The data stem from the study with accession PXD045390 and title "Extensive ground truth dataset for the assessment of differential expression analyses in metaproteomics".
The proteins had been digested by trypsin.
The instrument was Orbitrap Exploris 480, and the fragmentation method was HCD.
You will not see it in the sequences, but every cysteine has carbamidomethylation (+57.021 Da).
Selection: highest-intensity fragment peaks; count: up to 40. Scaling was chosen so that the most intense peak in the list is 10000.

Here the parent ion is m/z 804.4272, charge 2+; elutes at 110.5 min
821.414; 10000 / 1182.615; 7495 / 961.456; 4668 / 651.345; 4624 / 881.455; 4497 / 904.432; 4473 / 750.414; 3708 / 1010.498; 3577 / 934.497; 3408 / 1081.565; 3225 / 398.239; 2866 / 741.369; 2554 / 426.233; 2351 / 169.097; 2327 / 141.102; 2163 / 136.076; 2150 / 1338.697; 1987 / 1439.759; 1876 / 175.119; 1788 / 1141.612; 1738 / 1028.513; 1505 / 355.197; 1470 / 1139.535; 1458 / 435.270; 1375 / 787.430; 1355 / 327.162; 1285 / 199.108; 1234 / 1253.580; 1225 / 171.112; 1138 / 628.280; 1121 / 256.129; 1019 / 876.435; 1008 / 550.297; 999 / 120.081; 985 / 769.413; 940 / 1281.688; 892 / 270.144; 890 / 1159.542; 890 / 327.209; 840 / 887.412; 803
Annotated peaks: y1 at 175.119, y7 at 821.414, y8 at 934.497, y9 at 1081.565, y10 at 1182.615, y11 at 1281.688, y12 at 1338.697, y13 at 1439.759, b2 at 169.097, b3 at 270.144, b4 at 327.162, b5 at 426.233, b8 at 787.430, a2 at 141.102, a5 at 398.239, int(PT-CO) at 171.112, int(PT) at 199.108, int(PTG) at 256.129, int(PTGV) at 355.197, immonium F at 120.081, immonium Y at 136.076
Sequence: APTGVTFLPYLSGER
ID confidence: 0.99
Not ruled out: n/a
Elemental formula: C74H114N18O22; Monoisotopic mass: 1606.8355 Da; Error: +2.7 ppm; Stretches of unproven order: A1-P2, P9-E14
Likely interfering peptide: QDRPMLYGPTNEEMVTDIFR [z=3] - y3 at 435.270, y4 at 550.297, y5 at 651.345, b6 at 741.369, y6 at 750.414, y7 at 881.455, b7 at 904.432, b8 at 961.456, y8 at 1010.498, y9 at 1139.535, y10 at 1253.580